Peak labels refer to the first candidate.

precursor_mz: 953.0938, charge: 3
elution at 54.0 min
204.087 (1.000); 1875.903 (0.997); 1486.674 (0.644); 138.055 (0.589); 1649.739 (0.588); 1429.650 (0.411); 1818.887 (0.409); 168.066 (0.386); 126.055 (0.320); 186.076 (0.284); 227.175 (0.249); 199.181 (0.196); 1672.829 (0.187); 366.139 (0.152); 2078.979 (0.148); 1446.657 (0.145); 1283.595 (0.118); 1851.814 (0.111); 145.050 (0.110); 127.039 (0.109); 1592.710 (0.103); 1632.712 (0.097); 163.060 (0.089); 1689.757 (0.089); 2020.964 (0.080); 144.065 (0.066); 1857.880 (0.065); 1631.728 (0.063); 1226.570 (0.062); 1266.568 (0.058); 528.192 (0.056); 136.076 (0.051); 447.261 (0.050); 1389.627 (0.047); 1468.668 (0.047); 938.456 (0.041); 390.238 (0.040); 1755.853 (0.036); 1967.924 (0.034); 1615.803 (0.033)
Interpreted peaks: none made
Assignment: no confident match
Neutral mass: 2856.260 Da

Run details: Taxon: Apis mellifera. Sample details: material: crude venom. Digested with trypsin. Tandem mass spectra were obtained on Q Exactive HF-X.